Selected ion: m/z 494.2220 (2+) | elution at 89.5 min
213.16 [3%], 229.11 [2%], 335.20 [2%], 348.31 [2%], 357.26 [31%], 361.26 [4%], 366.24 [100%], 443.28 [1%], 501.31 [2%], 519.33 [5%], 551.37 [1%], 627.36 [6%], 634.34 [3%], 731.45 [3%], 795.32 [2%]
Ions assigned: 361.26 y2+ +WR; 519.33 y4+ +GT; 634.34 y5+ +D; 731.45 y6+ +P; 366.24 y6++; 627.36 b6+; 501.31 y4-H2O+; 357.26 y6-H2O++; 795.32 b7-H2O+; 229.11 a2+
Candidates:
1) C(+39.99)LPDGTWR [75%]
Measured neutral mass: 986.429 Da

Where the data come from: Taxon: Homo sapiens. Plasma proteomics of human participants challenged with wild-type toxigenic or toxin-negative Salmonella Typhi, compared with uninfected baseline samples. The study asks which host proteins are released in response to typhoid toxin during bacteraemia. Enzyme: trypsin. Spectra were acquired by CID fragmentation; the instrument was LTQ Orbitrap Elite. Fragment tolerance: 0.5 m/z.